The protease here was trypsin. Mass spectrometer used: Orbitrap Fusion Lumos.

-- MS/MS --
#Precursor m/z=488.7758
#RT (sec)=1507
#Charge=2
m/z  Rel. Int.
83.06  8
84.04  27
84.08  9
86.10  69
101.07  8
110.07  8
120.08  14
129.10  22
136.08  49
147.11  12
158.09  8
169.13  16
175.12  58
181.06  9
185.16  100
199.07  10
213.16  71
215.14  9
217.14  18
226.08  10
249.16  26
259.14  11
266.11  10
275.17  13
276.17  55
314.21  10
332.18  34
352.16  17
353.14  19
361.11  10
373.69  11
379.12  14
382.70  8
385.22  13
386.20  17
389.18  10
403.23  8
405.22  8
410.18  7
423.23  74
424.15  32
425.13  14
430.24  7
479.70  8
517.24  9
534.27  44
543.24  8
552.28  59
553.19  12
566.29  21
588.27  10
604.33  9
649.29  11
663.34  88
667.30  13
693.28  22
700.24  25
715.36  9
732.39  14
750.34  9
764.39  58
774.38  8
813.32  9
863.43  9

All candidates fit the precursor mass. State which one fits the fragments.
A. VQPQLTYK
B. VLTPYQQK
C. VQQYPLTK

Option B, VLTPYQQK.

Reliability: 99%
Fragment ions: 147.11 [y1]; 275.17 [y2]; 403.23 [y3]; 566.29 [y4]; 663.34 [y5]; 332.18 [y5++]; 764.39 [y6]; 382.70 [y6++]; 213.16 [b2]; 314.21 [b3]; 129.10 [y1-H2O]; 385.22 [y3-H2O]; 386.20 [y3-NH3]; 373.69 [y6-H2O++]; 430.24 [y7-H2O++]; 185.16 [a2]; 215.14 [int LT]; 389.18 [int PYQ]; 517.24 [int PYQQ]; 84.04 [immonium Q-NH3]; 84.08 [immonium K-NH3]; 86.10 [immonium L/I]; 101.07 [immonium Q]; 136.08 [immonium Y]